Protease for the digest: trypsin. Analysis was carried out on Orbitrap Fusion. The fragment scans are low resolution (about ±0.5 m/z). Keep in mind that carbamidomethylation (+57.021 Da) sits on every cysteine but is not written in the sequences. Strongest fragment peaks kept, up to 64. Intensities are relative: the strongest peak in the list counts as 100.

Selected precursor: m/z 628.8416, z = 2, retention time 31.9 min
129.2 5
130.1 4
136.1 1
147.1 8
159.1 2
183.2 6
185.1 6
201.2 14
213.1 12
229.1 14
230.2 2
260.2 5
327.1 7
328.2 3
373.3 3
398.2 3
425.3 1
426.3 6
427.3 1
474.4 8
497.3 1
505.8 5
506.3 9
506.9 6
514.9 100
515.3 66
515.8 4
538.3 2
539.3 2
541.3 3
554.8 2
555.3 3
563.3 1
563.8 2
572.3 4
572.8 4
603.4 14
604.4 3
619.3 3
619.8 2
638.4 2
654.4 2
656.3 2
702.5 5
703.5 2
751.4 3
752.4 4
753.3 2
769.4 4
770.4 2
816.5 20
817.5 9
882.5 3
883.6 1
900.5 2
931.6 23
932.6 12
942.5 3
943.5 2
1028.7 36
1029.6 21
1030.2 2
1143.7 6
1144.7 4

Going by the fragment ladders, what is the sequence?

With a charge of 2+, the precursor at m/z 628.8416 amounts to 1255.669 Da as a neutral molecule.

y series read C-terminus first; origin at water plus a proton (19.018):
y1 147.1: +128.1 = K/Q
y2 260.2: +113.1 = L/I
y3 373.3: +113.1 = L/I
y4 474.4: +101.1 = T
y5 603.4: +129.0 = E
y6 702.5: +99.1 = V
y7 816.5: +114.0 = N
y8 931.6: +115.1 = D
y9 1028.7: +97.1 = P
y10 1143.7: +115.0 = D
Gap between the last y ion and the whole peptide (MH+): 113.0 = L/I

b series, reading in from the N-terminus, initial value a proton (1.007):
b2 229.1: +228.1 = a gap consistent with D + L/I, or E + V, or M + P, or N + N
b(n) 555.3: +326.2 = perhaps Y + Y
b(n) 654.4: +99.1 = V

Answer: the peptide is IDPDNVETLLK, with calculated mass 1255.666 Da. The masses do not tell L from I or K from Q, so that choice is not read from the ladders.

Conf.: 99%
Assigned peaks:
ion	m/z
y9(2+)	514.9
y9	1028.7
y8	931.6
y9+i	1029.6
y7	816.5
a2	201.2
y5	603.4
b2	229.1
y8+i	932.6
y7+i	817.5
y1	147.1
y4	474.4
y10	1143.7
y6	702.5
y2	260.2
y1-H2O	129.2
y10(2+)	572.3
y10+i	1144.7
b5	555.3
y5+i	604.4
y3	373.3
y6+i	703.5
b5-NH3	538.3
b6	654.4